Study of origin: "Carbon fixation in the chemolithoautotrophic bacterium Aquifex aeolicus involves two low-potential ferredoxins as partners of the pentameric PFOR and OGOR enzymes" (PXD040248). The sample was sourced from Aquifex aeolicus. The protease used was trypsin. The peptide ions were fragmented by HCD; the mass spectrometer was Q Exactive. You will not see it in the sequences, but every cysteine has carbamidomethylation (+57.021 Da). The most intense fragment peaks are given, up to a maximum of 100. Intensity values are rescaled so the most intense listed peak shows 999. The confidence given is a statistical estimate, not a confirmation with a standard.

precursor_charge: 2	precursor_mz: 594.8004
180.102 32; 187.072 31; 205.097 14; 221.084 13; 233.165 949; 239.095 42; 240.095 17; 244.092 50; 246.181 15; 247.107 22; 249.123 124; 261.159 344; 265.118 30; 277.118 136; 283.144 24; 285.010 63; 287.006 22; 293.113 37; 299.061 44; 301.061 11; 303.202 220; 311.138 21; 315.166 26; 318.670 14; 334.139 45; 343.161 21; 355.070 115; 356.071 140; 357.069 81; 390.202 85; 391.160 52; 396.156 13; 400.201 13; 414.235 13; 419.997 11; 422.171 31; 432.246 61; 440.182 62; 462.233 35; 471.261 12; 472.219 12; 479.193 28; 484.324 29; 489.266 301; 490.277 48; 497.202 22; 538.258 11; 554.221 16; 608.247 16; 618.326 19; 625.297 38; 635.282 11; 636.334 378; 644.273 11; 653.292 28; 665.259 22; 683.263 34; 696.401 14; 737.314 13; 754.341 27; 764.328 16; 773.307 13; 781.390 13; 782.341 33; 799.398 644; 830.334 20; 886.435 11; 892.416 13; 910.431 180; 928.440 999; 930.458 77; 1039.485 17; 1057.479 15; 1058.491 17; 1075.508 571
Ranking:
* IFEYFGEGVK (prob. 0.99)
PTMs: none | Elemental formula: C58H81N11O16 | Precursor error: -0.0 ppm | Intensity explained: 82% | Backbone bonds with an ion: 8 of 9 | Order not shown by the fragments: V9-K10
Fragment assignments: 187.072 internal GE, 205.097 internal FG, 233.165 a2, 244.092 internal GEG, 246.181 y2, 249.123 internal FE-CO, 261.159 b2, 265.118 internal EY-CO, 277.118 internal FE, 283.144 internal YF-CO, 293.113 internal EY, 303.202 y3, 311.138 internal YF, 318.670 y6^2+, 334.139 internal FGE, 343.161 internal GEGV, 390.202 b3, 391.160 internal FGEG, 400.201 y7^2+, 414.235 y4-H2O, 422.171 internal FEY-H2O, 432.246 y4, 440.182 internal FEY, 471.261 y5-H2O, 489.266 y5, 497.202 internal EYFG, 538.258 y9^2+, 618.326 y6-H2O, 636.334 y6, 781.390 y7-H2O, 799.398 y7, 910.431 y8-H2O, 928.440 y8, 1058.491 y9-NH3, 1075.508 y9